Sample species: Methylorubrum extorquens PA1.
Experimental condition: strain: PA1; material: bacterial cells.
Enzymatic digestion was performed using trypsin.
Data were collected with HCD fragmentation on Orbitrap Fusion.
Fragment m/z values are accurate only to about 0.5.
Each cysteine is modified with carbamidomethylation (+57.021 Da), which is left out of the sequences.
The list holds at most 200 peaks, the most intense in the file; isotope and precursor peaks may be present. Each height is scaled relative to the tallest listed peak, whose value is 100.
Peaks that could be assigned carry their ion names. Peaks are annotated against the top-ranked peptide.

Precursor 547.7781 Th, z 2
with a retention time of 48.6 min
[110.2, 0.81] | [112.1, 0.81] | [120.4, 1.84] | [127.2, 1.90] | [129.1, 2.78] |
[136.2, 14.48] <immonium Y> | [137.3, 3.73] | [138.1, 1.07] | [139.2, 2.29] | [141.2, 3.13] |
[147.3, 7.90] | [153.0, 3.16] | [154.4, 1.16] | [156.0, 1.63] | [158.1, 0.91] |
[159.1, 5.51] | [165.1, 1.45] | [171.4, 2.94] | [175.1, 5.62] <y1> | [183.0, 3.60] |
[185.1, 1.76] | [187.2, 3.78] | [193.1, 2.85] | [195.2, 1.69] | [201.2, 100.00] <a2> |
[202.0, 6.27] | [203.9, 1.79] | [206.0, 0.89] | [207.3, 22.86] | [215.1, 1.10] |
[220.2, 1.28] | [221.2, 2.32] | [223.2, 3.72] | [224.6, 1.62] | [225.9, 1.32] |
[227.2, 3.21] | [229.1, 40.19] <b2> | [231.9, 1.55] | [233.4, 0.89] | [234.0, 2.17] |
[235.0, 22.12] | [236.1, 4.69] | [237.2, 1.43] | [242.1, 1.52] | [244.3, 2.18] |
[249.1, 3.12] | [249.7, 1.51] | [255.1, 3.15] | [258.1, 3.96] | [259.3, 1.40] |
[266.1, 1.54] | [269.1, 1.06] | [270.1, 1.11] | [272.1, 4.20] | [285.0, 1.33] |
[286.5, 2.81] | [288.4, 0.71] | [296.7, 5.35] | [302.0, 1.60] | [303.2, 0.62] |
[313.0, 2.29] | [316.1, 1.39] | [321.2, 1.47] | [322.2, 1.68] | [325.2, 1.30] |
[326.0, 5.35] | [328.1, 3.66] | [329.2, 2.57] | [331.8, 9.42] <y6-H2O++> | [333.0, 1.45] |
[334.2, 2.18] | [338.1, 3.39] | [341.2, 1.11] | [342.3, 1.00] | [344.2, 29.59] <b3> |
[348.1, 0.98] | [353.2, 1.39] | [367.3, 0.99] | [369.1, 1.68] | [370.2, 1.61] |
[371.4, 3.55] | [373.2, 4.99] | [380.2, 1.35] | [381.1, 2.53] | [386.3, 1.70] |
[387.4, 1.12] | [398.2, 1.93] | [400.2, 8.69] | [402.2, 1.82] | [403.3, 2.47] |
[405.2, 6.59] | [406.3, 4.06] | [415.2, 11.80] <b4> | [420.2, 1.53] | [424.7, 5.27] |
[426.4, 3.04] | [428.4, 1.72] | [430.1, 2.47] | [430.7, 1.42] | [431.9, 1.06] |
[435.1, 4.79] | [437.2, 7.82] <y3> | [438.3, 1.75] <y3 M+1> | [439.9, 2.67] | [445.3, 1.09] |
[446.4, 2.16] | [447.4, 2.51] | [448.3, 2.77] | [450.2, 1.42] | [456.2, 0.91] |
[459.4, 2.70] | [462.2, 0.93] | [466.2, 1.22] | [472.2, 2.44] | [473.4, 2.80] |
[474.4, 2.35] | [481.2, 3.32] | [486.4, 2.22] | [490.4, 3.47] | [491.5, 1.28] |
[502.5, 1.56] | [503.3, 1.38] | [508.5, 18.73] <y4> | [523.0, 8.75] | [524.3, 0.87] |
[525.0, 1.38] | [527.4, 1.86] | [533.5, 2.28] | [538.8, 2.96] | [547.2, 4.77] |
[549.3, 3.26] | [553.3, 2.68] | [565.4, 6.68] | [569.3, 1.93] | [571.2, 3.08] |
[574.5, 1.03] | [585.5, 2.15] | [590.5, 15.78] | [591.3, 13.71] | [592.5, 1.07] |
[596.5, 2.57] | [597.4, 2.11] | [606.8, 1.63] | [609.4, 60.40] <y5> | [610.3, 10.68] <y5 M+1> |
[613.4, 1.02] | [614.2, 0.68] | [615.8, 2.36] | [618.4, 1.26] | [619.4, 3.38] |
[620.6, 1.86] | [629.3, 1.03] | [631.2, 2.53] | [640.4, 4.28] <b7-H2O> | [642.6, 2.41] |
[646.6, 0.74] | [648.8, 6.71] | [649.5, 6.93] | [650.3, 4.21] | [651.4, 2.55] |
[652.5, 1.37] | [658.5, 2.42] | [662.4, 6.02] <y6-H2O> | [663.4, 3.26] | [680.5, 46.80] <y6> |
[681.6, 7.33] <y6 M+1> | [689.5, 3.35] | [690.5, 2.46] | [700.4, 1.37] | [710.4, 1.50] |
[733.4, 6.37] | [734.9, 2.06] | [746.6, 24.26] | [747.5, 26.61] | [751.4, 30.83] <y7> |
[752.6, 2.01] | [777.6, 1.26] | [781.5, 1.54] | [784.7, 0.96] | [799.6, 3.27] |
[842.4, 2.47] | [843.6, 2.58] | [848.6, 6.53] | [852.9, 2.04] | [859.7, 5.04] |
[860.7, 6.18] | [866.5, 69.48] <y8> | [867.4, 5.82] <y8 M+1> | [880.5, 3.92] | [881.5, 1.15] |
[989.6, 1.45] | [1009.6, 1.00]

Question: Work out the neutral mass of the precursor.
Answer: Mass (neutral) 1093.542 Da, computed as (m/z − 1.00728) × 2.

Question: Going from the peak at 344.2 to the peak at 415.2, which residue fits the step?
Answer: Difference 71.0, in line with alanine (A) (residue mass 71.0).

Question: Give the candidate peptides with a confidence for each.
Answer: DLDAATAVYR, almost certain, 99%

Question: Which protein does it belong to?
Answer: methylmalonyl-CoA epimerase (epm, Q84FV9), residues 14 to 23.

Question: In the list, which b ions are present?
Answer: b2, b3 and b4.

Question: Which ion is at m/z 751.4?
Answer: The peak at m/z 751.4 is y7: the last 7 residues (AATAVYR), charge 1+.